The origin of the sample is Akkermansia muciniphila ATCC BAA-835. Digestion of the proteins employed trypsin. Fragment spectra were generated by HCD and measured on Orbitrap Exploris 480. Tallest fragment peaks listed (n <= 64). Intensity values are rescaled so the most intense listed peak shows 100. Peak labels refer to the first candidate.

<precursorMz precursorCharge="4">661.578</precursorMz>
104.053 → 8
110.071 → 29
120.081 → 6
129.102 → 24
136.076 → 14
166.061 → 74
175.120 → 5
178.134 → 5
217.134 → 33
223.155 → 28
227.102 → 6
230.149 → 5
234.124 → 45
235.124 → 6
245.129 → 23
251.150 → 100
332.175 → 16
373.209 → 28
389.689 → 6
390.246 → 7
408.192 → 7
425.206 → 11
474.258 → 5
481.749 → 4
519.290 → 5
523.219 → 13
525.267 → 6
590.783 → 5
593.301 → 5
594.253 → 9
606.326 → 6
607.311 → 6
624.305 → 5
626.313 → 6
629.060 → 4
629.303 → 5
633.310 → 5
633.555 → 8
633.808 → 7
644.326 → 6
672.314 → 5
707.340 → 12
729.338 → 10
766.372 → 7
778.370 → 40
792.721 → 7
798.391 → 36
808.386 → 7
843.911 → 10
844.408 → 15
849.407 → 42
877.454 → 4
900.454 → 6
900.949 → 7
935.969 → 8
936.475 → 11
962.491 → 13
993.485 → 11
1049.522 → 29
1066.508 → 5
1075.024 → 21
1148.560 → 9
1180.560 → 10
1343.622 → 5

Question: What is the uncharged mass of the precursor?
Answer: The neutral mass is 2642.283 Da, from (m/z − 1.00728) × 4.

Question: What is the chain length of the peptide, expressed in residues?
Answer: The peptide has 23 residues.

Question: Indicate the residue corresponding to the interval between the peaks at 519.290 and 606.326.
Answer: The step is 87.036; serine (S) has residue mass 87.032 and matches it.

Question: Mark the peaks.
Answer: 251.150 (b2) | 849.407 (y8) | 778.370 (y7) | 798.391 (y21^3) | 110.071 (imm H) | 1049.522 (y10) | 223.155 (a2) | 245.129 (y2-NH3) | 1075.024 (y19^2) | 332.175 (y6^2) | 844.408 (b7) | 136.076 (imm Y) | 962.491 (y9) | 523.219 (internal PFYD) | 707.340 (internal PFYDAL) | 936.475 (y17^2 13C) | 993.485 (y18^2) | 425.206 (y8^2) | 1180.560 (y11) | 729.338 (y13^2) | 843.911 (y15^2) | 594.253 (internal PFYDA) | 1148.560 (y20^2) | 935.969 (y17^2) | 104.053 (imm M) | 900.949 (y16^2 13C) | 408.192 (internal PFY) | 390.246 (y3) | 389.689 (y7^2) | 525.267 (y10^2) | 120.081 (imm F) | 900.454 (y16^2) | 606.326 (y5) | 1343.622 (y12) | 519.290 (y4) | 590.783 (y11^2) | 633.310 (y22^4) | 230.149 (internal TK) | 1066.508 (y19-NH3^2) | 672.314 (y12^2) | 175.120 (y1) | 481.749 (y9^2)

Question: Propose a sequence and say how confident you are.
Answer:
1. IHPFYDALTKNYMSLADGSEKSR (prob. 99%)